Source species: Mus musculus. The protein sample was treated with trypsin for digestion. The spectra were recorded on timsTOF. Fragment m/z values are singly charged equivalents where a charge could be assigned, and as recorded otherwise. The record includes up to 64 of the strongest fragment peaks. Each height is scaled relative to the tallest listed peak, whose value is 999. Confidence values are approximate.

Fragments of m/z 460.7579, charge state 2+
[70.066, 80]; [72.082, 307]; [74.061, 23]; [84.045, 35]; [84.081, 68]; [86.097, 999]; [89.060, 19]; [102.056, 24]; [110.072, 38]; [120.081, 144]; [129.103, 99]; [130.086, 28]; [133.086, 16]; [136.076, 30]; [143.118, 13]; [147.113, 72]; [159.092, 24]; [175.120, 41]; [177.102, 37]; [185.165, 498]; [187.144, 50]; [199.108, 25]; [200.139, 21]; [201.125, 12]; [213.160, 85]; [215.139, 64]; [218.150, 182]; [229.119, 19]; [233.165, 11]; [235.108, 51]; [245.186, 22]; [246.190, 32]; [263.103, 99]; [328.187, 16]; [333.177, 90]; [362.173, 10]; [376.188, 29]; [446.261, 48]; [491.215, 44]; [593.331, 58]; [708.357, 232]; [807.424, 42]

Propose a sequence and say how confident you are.
  LVDFLDAK (confidence 0.99)

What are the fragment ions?
Imm-V: 72.082
Imm-K-NH3: 84.081
Imm-L/I: 86.097
Imm-F: 120.081
y1-H2O: 129.103
y1-NH3: 130.086
y1: 147.113
a2: 185.165
y2-H2O: 200.139
y2-NH3: 201.125
b2: 213.160
y2: 218.150
LD internal: 229.119
DF-CO internal: 235.108
DF internal: 263.103
b3: 328.187
y3: 333.177
VDF internal: 362.173
DFL internal: 376.188
y4: 446.261
DFLD internal: 491.215
y5: 593.331
y6: 708.357
y7: 807.424

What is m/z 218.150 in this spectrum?
mz=218.150; ion=y2; description=the last 2 residues (AK), charge 1+

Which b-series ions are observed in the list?
b2 and b3.